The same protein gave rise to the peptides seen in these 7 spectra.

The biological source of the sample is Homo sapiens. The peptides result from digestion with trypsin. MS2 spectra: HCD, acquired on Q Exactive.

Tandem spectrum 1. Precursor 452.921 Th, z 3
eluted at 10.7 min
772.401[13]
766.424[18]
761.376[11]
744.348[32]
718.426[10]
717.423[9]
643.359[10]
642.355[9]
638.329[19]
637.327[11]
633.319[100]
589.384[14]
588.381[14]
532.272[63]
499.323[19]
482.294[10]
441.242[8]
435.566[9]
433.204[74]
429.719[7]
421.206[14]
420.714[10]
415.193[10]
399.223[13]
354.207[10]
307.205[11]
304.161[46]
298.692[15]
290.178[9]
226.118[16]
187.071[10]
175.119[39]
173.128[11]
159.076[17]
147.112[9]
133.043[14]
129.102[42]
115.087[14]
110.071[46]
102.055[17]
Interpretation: KKLEPQTVEER 99%
Peaks accounted for: 175.119 [y1], 304.161 [y2], 433.204 [y3], 532.272 [y4], 633.319 [y5], 761.376 [y6], 429.719 [y7++], 129.102 [b2++], 499.323 [b4], 298.692 [b5++], 415.193 [y3-H2O], 744.348 [y6-NH3], 420.714 [y7-H2O++], 421.206 [y7-NH3++], 482.294 [b4-NH3], 290.178 [b5-NH3++], 354.207 [b6-NH3++], 226.118 [PQ internal], 102.055 [imm. E]

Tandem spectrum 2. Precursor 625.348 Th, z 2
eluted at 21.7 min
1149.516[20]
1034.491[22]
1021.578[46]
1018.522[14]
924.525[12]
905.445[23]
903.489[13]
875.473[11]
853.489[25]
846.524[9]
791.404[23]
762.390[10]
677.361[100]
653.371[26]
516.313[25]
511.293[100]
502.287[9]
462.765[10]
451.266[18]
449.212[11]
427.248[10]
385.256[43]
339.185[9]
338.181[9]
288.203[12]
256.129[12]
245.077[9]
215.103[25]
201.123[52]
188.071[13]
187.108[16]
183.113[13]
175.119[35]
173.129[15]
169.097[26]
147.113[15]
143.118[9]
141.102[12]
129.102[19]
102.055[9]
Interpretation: EVPASLHGAQLK 99%
Peaks accounted for: 147.113 [y1], 516.313 [y5], 653.371 [y6], 853.489 [y8], 427.248 [y8++], 924.525 [y9], 462.765 [y9++], 1021.578 [y10], 511.293 [y10++], 791.404 [b8], 129.102 [y1-H2O], 502.287 [y10-H2O++], 102.055 [a1], 201.123 [a2], 141.102 [PA-CO internal], 169.097 [PA internal], 256.129 [PAS internal], 338.181 [SLH internal]
Likely interfering peptide: VDENNPEYLR/2 at m/z 624.80, with 175.119 [y1], 215.103 [b2], 288.203 [y2], 451.266 [y3], 677.361 [y5], 905.445 [y7], 1034.491 [y8], 1149.516 [y9]

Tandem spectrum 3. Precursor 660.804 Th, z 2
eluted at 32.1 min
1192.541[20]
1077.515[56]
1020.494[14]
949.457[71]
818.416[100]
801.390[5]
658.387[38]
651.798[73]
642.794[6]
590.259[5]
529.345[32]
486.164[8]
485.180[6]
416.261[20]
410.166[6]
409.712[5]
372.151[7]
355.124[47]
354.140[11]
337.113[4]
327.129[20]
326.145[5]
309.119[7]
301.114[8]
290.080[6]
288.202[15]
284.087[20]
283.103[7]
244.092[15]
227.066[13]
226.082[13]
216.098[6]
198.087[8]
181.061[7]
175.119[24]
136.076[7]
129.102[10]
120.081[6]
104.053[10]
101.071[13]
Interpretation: QDGAMC(+57.02)ELQIR 99%
Peaks accounted for: 175.119 [y1], 288.202 [y2], 416.261 [y3], 529.345 [y4], 658.387 [y5], 818.416 [y6], 409.712 [y6++], 949.457 [y7], 1020.494 [y8], 1077.515 [y9], 1192.541 [y10], 244.092 [b2], 301.114 [b3], 372.151 [b4], 801.390 [y6-NH3], 226.082 [b2-H2O], 227.066 [b2-NH3], 283.103 [b3-H2O], 284.087 [b3-NH3], 354.140 [b4-H2O], 355.124 [b4-NH3], 485.180 [b5-H2O], 486.164 [b5-NH3], 101.071 [a1], 216.098 [a2], 651.798 [precursor-H2O++], 290.080 [C(+57.02)E internal], 104.053 [imm. M]

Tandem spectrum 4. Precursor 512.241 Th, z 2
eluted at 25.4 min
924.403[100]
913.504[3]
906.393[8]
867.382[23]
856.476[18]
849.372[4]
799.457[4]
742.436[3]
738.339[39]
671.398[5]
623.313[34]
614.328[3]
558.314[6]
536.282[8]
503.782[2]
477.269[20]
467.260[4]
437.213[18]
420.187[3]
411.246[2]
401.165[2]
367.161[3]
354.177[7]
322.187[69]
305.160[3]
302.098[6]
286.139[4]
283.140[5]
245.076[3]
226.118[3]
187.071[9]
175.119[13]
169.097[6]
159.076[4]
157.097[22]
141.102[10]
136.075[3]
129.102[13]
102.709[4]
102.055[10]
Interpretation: VGEDSVDFR 99%
Peaks accounted for: 175.119 [y1], 322.187 [y2], 437.213 [y3], 536.282 [y4], 623.313 [y5], 738.339 [y6], 867.382 [y7], 924.403 [y8], 157.097 [b2], 286.139 [b3], 401.165 [b4], 305.160 [y2-NH3], 420.187 [y3-NH3], 906.393 [y8-H2O], 129.102 [a2], 159.076 [GE-CO internal], 187.071 [GE internal], 245.076 [ED internal], 302.098 [GED internal], 102.055 [imm. E]

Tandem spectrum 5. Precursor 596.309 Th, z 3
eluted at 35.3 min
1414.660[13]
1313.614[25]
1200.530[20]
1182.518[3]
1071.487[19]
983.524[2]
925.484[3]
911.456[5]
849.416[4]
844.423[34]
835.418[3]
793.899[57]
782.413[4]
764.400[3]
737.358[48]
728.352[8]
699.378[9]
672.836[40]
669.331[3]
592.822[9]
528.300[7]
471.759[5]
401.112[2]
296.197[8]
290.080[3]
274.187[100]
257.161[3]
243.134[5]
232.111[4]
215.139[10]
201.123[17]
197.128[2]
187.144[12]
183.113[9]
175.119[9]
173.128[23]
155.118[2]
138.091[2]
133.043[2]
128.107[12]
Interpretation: VTLEC(+57.02)ELSRPNVDVR 99%
Peaks accounted for: 175.119 [y1], 274.187 [y2], 699.378 [y6], 471.759 [y8++], 528.300 [y9++], 592.822 [y10++], 672.836 [y11++], 737.358 [y12++], 793.899 [y13++], 844.423 [y14++], 201.123 [b2], 257.161 [y2-NH3], 925.484 [y8-NH3], 728.352 [y12-H2O++], 835.418 [y14-H2O++], 183.113 [b2-H2O], 296.197 [b3-H2O], 173.128 [a2], 187.144 [TL-CO internal], 197.128 [TL-H2O internal], 215.139 [TL internal], 243.134 [LE internal], 290.080 [EC(+57.02) internal], 133.043 [imm. C(cam)]

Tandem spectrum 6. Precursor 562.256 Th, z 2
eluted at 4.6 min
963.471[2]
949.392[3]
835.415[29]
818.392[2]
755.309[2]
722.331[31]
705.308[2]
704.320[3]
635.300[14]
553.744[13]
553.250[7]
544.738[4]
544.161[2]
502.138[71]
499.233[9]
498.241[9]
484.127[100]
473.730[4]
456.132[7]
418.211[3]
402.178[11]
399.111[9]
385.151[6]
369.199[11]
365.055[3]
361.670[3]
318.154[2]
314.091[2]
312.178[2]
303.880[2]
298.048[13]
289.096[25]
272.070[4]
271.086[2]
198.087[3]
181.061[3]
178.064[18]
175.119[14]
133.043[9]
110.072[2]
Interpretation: C(+57.02)QLSHEGHR 99%
Peaks accounted for: 175.119 [y1], 312.178 [y2], 369.199 [y3], 498.241 [y4], 635.300 [y5], 318.154 [y5++], 722.331 [y6], 361.670 [y6++], 835.415 [y7], 418.211 [y7++], 963.471 [y8], 289.096 [b2], 402.178 [b3], 755.309 [b6], 949.392 [b8], 704.320 [y6-H2O], 705.308 [y6-NH3], 818.392 [y7-NH3], 473.730 [y8-NH3++], 271.086 [b2-H2O], 272.070 [b2-NH3], 385.151 [b3-NH3], 133.043 [a1], 553.250 [precursor-H2O++], 553.744 [precursor-NH3++], 110.072 [imm. H]

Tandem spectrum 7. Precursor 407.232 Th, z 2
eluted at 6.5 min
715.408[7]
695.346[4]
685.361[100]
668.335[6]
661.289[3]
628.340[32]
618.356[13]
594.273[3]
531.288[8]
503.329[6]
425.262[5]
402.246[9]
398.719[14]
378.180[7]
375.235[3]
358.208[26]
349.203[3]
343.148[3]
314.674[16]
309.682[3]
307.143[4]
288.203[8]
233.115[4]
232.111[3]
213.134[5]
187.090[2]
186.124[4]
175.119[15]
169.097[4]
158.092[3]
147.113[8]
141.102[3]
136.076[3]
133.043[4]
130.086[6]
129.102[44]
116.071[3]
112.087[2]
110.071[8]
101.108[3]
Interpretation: KGPENLR 99%
Peaks accounted for: 175.119 [y1], 288.203 [y2], 402.246 [y3], 531.288 [y4], 628.340 [y5], 314.674 [y5++], 685.361 [y6], 186.124 [b2], 158.092 [y1-NH3], 668.335 [y6-NH3], 169.097 [b2-NH3], 101.108 [a1], 398.719 [precursor-NH3++], 112.087 [imm. R-NH3]

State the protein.
Obscurin (OBSCN, Q5VST9).